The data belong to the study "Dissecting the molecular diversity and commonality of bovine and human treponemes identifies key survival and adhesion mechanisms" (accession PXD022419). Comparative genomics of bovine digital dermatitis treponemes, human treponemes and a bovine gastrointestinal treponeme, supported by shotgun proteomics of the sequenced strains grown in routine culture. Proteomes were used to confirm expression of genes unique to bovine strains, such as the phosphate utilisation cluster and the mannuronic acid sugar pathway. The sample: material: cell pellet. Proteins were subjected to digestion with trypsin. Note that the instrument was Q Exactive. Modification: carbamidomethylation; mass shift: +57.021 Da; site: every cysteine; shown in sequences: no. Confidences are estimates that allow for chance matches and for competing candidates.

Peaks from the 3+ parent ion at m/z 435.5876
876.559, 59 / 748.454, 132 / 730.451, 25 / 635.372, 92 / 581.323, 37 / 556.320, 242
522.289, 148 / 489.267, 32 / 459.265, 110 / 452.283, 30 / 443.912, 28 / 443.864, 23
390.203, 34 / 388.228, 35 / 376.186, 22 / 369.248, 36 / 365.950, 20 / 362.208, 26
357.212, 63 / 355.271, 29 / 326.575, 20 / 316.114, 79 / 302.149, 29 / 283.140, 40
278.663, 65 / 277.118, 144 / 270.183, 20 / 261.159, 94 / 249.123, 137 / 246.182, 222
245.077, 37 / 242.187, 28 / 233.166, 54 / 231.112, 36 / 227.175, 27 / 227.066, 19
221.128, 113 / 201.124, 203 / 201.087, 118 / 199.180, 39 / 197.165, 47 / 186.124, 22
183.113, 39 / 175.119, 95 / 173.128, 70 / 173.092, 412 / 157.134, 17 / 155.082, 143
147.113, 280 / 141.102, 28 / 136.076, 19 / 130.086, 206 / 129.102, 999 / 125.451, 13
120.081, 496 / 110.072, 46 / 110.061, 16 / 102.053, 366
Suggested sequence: AEDIKLIFEVK [almost certain, 99%]
Mods: none | Formula: C61H101N13O18 | Theoretical neutral mass: 1303.7388 Da | Error: +1.7 ppm | Backbone bonds with an ion: 8 of 10
Peak labels:
876.559, 59 y7 / 748.454, 132 y6 / 730.451, 25 y6-H2O / 635.372, 92 y5 / 581.323, 37 unknown / 556.320, 242 unknown
522.289, 148 y4 / 489.267, 32 IFEV internal / 459.265, 110 unknown / 452.283, 30 unknown / 443.912, 28 unknown / 443.864, 23 unknown
390.203, 34 IFE internal / 388.228, 35 unknown / 376.186, 22 FEV internal / 369.248, 36 unknown / 365.950, 20 unknown / 362.208, 26 unknown
357.212, 63 y3-H2O / 355.271, 29 IKL internal / 326.575, 20 unknown / 316.114, 79 b3 / 302.149, 29 unknown / 283.140, 40 unknown
278.663, 65 unknown / 277.118, 144 unknown / 270.183, 20 unknown / 261.159, 94 unknown / 249.123, 137 unknown / 246.182, 222 y2
245.077, 37 unknown / 242.187, 28 unknown / 233.166, 54 unknown / 231.112, 36 unknown / 227.175, 27 unknown / 227.066, 19 unknown
221.128, 113 unknown / 201.124, 203 unknown / 201.087, 118 b2 / 199.180, 39 unknown / 197.165, 47 unknown / 186.124, 22 unknown
183.113, 39 unknown / 175.119, 95 unknown / 173.128, 70 unknown / 173.092, 412 a2 / 157.134, 17 unknown / 155.082, 143 unknown
147.113, 280 y1 / 141.102, 28 unknown / 136.076, 19 unknown / 130.086, 206 y1-NH3 / 129.102, 999 y1-H2O / 125.451, 13 unknown
120.081, 496 imm(F) / 110.072, 46 unknown / 110.061, 16 unknown / 102.053, 366 unknown
Likely co-fragmented peptide: TFIAFTAPANVR, charge 3, m/z 436.58; its peaks: y1 = 175.119, b2 = 249.123, b3 = 362.208, y3 = 388.228, y4 = 459.265, y5 = 556.320